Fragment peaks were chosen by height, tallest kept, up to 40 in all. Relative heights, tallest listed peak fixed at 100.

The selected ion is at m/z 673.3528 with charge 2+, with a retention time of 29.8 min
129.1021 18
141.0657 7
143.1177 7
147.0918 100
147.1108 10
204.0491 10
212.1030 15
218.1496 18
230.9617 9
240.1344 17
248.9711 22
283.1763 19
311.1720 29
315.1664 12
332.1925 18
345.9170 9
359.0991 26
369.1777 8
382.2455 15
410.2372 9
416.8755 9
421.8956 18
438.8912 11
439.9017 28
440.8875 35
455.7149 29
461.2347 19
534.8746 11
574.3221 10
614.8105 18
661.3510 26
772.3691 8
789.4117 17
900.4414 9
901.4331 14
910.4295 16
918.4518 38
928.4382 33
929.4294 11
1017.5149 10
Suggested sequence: VATGVQ(+0.98)QSIENAK (90%); alternatively VATGVQQ(+0.98)SIENAK (5%)
Too few site-determining ions to place the modification firmly.
Elemental formula: C56H96N16O22; Precursor error: +1.9 ppm; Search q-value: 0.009; Order taken from the database: V1-G4
Assigned peaks under the best match:
147.1108	y1
218.1496	y2
332.1925	y3
461.2347	y4
574.3221	y5
661.3510	y6
789.4117	y7
918.4518	y8
1017.5149	y9
129.1021	y1-H2O
315.1664	y3-NH3
900.4414	y8-H2O
901.4331	y8-NH3
614.8105	y12-H2O++
311.1720	b4-H2O
410.2372	b5-H2O
143.1177	a2

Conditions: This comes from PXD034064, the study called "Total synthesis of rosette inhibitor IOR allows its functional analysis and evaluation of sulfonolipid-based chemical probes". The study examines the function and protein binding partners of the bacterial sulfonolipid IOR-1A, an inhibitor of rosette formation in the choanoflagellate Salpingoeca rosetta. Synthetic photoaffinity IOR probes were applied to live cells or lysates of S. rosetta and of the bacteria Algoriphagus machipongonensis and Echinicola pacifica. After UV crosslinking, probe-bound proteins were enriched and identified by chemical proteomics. Digestion was done with trypsin.